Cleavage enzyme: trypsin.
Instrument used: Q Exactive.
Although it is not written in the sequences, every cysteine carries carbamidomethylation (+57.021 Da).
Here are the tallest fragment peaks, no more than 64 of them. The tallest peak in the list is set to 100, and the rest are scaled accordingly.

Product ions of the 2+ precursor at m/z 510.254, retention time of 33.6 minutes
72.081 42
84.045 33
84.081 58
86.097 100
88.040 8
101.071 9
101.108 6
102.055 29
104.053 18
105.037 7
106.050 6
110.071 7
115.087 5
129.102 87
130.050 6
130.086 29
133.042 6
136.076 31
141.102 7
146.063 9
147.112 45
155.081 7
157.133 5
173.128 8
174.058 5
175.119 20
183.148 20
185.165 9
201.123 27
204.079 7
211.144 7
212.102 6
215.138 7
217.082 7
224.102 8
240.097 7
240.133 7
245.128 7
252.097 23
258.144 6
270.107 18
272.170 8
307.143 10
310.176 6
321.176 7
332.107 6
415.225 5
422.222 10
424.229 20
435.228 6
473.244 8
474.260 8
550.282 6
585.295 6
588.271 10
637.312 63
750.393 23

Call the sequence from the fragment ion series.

With m/z 510.254 and charge 2+, the precursor has a neutral mass of 1018.493 Da.

y series, read from the C-terminus, starting from water plus a proton (19.018):
y1 147.112: +128.094 = K
y3 321.176: +174.064 = possibly S + S
y4 422.222: +101.046 = T
y5 550.282: +128.060 = Q
y6 637.312: +87.030 = S
y7 750.393: +113.081 = L/I
MH+ - last y ion: 269.11 = a gap that this step does not resolve

Together the steps give [269.11 Da]LSQT[174.064 Da]K, with each open stretch written as its mass. Each L may be isoleucine.

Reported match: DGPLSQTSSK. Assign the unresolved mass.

269.11: DGP, 269.101 by calculation
174.064: SS, 174.064 by calculation
Peptide mass: 1018.493 Da (calculated).

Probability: 0.99
Interpreted peaks: 84.045: Q-NH3 immonium, 84.081: K-NH3 immonium, 86.097: L/I immonium, 88.040: a_1, 101.071: Q immonium, 101.108: K immonium, 129.102: y_1-H2O, 130.086: y_1-NH3, 147.112: y_1, 252.097: b_3-H2O, 270.107: b_3, 321.176: y_3, 415.225: y_8-H2O²⁺, 422.222: y_4, 424.229: y_8²⁺, 550.282: y_5, 637.312: y_6, 750.393: y_7